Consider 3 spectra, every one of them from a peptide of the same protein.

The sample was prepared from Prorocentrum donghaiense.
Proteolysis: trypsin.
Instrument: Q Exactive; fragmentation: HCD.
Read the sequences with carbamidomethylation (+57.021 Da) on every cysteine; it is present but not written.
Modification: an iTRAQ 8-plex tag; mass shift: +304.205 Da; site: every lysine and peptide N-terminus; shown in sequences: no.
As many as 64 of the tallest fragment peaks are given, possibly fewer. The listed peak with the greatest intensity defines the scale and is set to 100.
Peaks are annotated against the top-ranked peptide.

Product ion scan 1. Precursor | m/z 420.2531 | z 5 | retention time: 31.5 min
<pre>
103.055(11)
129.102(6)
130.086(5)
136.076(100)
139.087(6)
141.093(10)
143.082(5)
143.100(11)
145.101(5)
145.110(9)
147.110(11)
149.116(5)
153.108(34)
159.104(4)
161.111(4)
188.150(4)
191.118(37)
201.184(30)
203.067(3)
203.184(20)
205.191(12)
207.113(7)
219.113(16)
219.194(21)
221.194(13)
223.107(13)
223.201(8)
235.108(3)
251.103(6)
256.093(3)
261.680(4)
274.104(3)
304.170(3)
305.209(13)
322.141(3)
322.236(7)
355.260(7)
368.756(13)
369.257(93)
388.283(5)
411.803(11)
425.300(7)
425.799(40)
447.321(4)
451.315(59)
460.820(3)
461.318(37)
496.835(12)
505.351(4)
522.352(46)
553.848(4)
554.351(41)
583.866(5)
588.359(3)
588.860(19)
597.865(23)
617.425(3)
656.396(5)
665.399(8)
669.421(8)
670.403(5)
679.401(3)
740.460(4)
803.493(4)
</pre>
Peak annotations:
m/z 451.32: y1
m/z 522.35: y2
m/z 261.68: y2²⁺
m/z 669.42: y3
m/z 740.46: y4
m/z 369.26: b1²⁺
m/z 425.80: b2²⁺
m/z 461.32: b3²⁺
m/z 496.84: b4²⁺
m/z 554.35: b5²⁺
m/z 597.87: b6²⁺
m/z 679.40: b7²⁺
m/z 588.86: b6-H2O²⁺
m/z 143.08: internal AA
m/z 191.12: internal AF-CO
m/z 203.07: internal DS
m/z 207.11: internal YA-CO
m/z 219.11: internal AF
m/z 223.11: internal SY-CO
m/z 235.11: internal YA
m/z 251.10: internal SY
m/z 256.09: internal ADS-H2O
m/z 274.10: internal ADS
m/z 322.14: internal SYA
m/z 136.08: immonium Y
m/z 305.21: whole tag
Proposed sequence: KLAADSYAFAK
Posterior probability: 99%

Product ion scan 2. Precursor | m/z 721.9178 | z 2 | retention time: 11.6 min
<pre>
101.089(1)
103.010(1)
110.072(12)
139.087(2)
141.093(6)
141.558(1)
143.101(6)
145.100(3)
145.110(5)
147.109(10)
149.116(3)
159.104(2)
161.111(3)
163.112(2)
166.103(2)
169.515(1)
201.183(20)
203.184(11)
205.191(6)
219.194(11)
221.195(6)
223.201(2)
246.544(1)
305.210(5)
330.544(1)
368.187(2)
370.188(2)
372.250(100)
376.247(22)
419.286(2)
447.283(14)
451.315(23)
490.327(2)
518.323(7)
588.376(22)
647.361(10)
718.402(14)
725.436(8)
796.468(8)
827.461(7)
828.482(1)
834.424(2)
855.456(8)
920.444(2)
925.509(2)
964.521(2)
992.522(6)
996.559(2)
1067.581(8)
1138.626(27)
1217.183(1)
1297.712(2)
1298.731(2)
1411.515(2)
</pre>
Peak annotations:
m/z 451.32: y1
m/z 588.38: y2
m/z 725.44: y3
m/z 796.47: y4
m/z 925.51: y5
m/z 996.56: y6
m/z 1067.58: y7
m/z 376.25: b1
m/z 447.28: b2
m/z 518.32: b3
m/z 647.36: b4
m/z 718.40: b5
m/z 855.46: b6
m/z 992.52: b7
m/z 419.29: a2
m/z 490.33: a3
m/z 827.46: a6
m/z 964.52: a7
m/z 110.07: immonium H
m/z 305.21: whole tag
Proposed sequence: AAAEAHHK
Posterior probability: 99%

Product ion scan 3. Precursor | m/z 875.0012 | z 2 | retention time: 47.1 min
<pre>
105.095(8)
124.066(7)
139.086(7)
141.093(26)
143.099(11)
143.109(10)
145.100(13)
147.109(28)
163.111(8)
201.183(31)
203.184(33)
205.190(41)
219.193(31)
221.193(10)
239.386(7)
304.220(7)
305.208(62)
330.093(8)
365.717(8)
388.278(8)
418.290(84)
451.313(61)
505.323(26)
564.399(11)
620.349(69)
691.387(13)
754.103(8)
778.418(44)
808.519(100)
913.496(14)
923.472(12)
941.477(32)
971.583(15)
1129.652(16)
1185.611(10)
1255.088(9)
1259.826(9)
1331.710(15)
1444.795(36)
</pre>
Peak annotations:
m/z 451.31: y1
m/z 564.40: y2
m/z 808.52: y4
m/z 971.58: y5
m/z 1129.65: y7
m/z 1331.71: y9
m/z 418.29: b1
m/z 505.32: b2
m/z 620.35: b3
m/z 691.39: b4
m/z 778.42: b5
m/z 941.48: b6
m/z 1185.61: b8
m/z 923.47: b6-H2O
m/z 305.21: whole tag
Proposed sequence: LSDASYPFLK
Posterior probability: 99%

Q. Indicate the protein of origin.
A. Peridinin-chlorophyll a-binding protein (PCP, A0A2U8YM09).

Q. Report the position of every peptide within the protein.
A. KLAADSYAFAK (62-72), AAAEAHHK (114-121), LSDASYPFLK (226-235).

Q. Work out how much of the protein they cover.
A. The coverage comes to 29 of 365 residues, or 8%.